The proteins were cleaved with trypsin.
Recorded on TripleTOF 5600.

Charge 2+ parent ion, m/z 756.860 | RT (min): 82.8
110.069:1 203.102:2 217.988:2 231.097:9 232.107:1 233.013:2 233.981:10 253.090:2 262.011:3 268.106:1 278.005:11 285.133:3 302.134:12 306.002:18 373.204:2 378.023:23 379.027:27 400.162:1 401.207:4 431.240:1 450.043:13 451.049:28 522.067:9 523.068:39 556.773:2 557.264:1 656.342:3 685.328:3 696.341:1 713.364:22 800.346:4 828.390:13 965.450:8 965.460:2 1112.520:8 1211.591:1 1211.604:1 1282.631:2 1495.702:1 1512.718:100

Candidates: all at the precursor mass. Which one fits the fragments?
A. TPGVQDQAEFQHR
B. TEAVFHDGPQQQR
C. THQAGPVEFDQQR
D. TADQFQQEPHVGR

B

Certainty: near certain
Peak identities: 110.069 immonium H, 203.102 a2, 231.097 b2, 302.134 b3, 400.162 FHD internal, 401.207 b4, 431.240 y3, 556.773 y9++, 656.342 y5, 685.328 b6, 696.341 y6-NH3, 713.364 y6, 800.346 b7, 828.390 y7, 965.460 y8, 1112.520 y9, 1211.591 y10, 1282.631 y11, 1512.718 precursor